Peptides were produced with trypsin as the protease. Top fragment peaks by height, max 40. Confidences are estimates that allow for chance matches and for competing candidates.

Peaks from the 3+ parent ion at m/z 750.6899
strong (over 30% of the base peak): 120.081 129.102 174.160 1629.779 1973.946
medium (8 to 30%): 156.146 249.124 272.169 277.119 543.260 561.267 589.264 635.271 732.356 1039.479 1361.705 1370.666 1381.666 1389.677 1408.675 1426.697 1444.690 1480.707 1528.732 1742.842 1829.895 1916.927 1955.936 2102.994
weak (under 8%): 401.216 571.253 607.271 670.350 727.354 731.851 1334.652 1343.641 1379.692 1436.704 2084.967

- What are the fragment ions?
  y_2 +PR (272.169), y_3 +E (401.216), y_9 (1039.479), y_11 +WR (1381.666), y_12 +F (1528.732), y_13 +T (1629.779), y_15 +SI (1829.895), y_16 +S (1916.927), y_17 +G (1973.946), y_18 +E (2102.994), b_2 +FE (277.119), y_17-H2O (1955.936), y_18-H2O (2084.967), a_2 (249.124), immonium F (120.081)

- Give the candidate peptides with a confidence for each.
  FEGSSITFWRPPTNNDEPR
Reliability: confident

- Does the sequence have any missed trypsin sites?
  No missed cleavages.

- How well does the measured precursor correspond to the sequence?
  The calculated m/z equals 750.6907; accordingly, the error equals -1.0 ppm.